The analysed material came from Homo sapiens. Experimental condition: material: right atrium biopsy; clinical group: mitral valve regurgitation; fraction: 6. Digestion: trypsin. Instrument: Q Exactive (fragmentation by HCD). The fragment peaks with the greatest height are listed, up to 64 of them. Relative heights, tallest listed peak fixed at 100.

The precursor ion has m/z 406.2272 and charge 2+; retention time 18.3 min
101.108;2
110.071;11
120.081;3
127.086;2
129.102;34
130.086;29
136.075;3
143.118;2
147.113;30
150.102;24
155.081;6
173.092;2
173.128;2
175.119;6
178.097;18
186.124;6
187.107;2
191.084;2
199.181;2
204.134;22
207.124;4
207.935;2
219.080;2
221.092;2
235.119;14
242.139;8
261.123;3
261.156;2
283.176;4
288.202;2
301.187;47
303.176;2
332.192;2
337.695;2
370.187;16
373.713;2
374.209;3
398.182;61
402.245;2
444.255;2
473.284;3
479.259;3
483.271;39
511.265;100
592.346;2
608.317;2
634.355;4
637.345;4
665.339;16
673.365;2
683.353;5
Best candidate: LHYPPGK (0.40); else LHPYPGK (0.10)
The peaks leave doubt about the order of one residue pair.
Neutral mass: 810.440 Da
Peaks accounted for, taking the likeliest candidate: {"imm K": 101.108, "imm H": 110.071, "int. PG-CO": 127.086, "y1-H2O": 129.102, "y1-NH3": 130.086, "imm Y": 136.075, "y1": 147.113, "int. PG": 155.081, "y2-H2O": 186.124, "y2-NH3": 187.107, "y2": 204.134, "int. YP": 261.123, "y3-H2O": 283.176, "y3": 301.187, "int. HYP": 398.182, "a4": 483.271, "b4": 511.265, "b5": 608.317, "a6": 637.345, "b6": 665.339}